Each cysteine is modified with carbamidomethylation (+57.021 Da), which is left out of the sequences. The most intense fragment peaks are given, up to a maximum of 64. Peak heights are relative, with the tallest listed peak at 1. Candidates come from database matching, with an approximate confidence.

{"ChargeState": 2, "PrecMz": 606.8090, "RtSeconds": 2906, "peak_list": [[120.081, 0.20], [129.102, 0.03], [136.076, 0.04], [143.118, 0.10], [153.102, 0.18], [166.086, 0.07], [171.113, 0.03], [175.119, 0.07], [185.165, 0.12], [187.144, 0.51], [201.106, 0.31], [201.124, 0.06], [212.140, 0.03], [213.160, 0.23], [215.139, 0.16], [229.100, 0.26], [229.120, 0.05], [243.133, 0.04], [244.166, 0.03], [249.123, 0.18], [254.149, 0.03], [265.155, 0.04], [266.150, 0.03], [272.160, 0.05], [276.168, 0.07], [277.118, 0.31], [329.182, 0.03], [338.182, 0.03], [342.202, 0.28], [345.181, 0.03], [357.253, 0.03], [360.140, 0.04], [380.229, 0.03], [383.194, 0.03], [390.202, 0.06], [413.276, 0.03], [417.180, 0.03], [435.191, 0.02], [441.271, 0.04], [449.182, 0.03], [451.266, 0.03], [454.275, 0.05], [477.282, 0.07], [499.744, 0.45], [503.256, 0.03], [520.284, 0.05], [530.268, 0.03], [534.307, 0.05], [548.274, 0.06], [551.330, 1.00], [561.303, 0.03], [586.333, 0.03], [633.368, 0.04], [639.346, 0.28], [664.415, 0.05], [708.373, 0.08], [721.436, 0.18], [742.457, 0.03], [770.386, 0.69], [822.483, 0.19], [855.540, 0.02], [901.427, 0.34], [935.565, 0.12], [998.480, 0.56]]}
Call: TLPMMSTLYR (very high)
Modifications: none | Calculated monoisotopic mass: 1211.6043 Da | Matched intensity: 39% | Bond coverage: 7 of 9 | Protein match: Pre-mRNA-processing-splicing factor 8 (PRPF8, Q6P2Q9) | Taxon: Homo sapiens
Ion assignments: 175.119 [y1]; 338.182 [y2]; 451.266 [y3]; 639.346 [y5]; 770.386 [y6]; 901.427 [y7]; 998.480 [y8]; 499.744 [y8(2+)]; 215.139 [b2]; 534.307 [y4-H2O]; 187.144 [a2]; 360.140 [internal-PMM]; 136.076 [Imm-Y]

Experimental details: The analysed material came from Homo sapiens. The spectra were recorded with HCD fragmentation.